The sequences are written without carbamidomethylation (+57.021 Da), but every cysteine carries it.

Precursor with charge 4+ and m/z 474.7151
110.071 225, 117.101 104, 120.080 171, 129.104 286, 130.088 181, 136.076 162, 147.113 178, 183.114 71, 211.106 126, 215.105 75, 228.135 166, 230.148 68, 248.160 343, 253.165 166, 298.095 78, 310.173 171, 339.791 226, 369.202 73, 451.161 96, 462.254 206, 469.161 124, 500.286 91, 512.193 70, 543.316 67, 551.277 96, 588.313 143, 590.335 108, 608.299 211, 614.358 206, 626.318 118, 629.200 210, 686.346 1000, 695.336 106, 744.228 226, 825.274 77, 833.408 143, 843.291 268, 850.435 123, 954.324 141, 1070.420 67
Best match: VQVDCHTDDISGASTYK
P(correct): 0.90
Elemental formula: C78H122N22O31S; Cleavages seen: 5 of 16; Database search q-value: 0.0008; Precursor neutral mass: 1894.831 Da; Stretches of unproven order: V1-Q2, V3-D9, I10-S11, G12-T15
Labelled peaks:
147.113  y_1
310.173  y_2
626.318  y_6
228.135  b_2
1070.420  b_9
129.104  y_1-H2O
130.088  y_1-NH3
608.299  y_6-H2O
695.336  y_7-H2O
211.106  b_2-NH3
512.193  internal VDCH
110.071  imm H
136.076  imm Y

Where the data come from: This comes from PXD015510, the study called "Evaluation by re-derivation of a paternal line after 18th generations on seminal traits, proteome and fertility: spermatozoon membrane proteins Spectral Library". The sample was obtained from Oryctolagus cuniculus cuniculus. Conditions of this sample: strain: paternal line R; material: spermatozoa. The digest was prepared with trypsin. Acquisition instrument: TripleTOF 5600.